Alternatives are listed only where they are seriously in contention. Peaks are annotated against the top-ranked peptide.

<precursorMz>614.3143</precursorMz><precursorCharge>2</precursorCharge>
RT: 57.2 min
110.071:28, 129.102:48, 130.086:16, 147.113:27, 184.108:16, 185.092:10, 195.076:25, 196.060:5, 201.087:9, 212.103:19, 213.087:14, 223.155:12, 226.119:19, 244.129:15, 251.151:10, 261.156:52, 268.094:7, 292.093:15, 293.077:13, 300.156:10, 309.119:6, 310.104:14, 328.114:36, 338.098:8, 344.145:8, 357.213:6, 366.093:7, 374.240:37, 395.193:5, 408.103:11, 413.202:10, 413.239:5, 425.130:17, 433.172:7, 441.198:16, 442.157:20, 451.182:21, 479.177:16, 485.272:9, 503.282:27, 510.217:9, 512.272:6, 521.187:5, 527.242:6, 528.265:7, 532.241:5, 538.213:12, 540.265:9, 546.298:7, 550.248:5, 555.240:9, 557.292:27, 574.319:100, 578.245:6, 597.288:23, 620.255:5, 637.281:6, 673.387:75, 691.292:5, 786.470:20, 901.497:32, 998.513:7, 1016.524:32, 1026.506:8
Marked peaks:
- 147.113: y1 +K
- 261.156: y2 +N
- 374.240: y3 +L
- 503.282: y4 +E
- 574.319: y5 +A
- 673.387: y6 +V
- 786.470: y7 +L
- 901.497: y8 +D
- 1016.524: y9 +D
- 557.292: y10^2 +P
- 212.103: b2 +NP
- 442.157: b4 +DD
- 555.240: b5 +L
- 129.102: y1-H2O
- 130.086: y1-NH3
- 244.129: y2-NH3
- 357.213: y3-NH3
- 485.272: y4-H2O
- 998.513: y9-H2O
- 195.076: b2-NH3
- 309.119: b3-H2O
- 310.104: b3-NH3
- 425.130: b4-NH3
- 538.213: b5-NH3
- 637.281: b6-NH3
- 184.108: a2
- 527.242: a5
- 185.092: int PD-CO
- 201.087: int AE
- 213.087: int PD
- 300.156: int VAE
- 328.114: int PDD
- 344.145: int DDL
- 413.239: int LVAE
- 441.198: int PDDL
- 540.265: int PDDLV
Best match: NPDDLVAELNK - confident, 99%
Mods: none; Chemical formula: C52H86N14O20; Theoretical neutral mass: 1226.6143 Da; Mass error: -0.2 ppm; Explained intensity: 74%; Bond coverage: 10 of 10; Taxon: Dehalobacter restrictus; Stretches of unproven order: none

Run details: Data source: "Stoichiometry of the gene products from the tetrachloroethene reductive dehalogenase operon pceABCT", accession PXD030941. The sample material stems from Dehalobacter restrictus. The peptides result from digestion with trypsin. Measured on Orbitrap Exploris 480 (HCD).